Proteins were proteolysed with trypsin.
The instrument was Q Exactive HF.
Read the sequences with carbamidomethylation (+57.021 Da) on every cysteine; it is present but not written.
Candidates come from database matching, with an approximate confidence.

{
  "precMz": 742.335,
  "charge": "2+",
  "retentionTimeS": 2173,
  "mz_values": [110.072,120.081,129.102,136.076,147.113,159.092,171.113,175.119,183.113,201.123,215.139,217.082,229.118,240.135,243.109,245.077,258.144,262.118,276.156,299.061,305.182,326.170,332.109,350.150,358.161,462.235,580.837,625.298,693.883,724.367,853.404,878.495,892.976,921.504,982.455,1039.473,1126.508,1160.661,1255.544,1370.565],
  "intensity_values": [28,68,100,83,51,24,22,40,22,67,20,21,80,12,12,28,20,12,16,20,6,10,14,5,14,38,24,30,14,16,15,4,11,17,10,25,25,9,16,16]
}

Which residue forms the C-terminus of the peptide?
The residue is lysine (K).

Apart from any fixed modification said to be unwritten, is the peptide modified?
No reportable modification.

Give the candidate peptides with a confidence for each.
- IDESGEEVYWEK | 0.99

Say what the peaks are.
y_1-H2O at 129.102 | Imm-Y at 136.076 | b_2 at 229.118 | a_2 at 201.123 | y_1 at 147.113 | y_3 at 462.235 | y_4 at 625.298 | DE internal at 245.077 | y_9 at 1126.508 | y_8 at 1039.473 | Imm-W at 159.092 | ES internal at 217.082 | y_2-H2O at 258.144 | y_2 at 276.156 | y_10 at 1255.544 | y_11 at 1370.565 | y_5 at 724.367 | y_6 at 853.404 | DES internal at 332.109 | b_3 at 358.161 | y_7 at 982.455 | YW internal at 350.150

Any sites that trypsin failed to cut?
No missed cleavages.

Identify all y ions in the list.
y1, y2, y3, y4, y5, y6, y7, y8, y9, y10 and y11.

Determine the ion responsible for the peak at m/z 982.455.
m/z 982.455 is assigned as y_7, that is, the last 7 residues (EEVYWEK), charge 1+.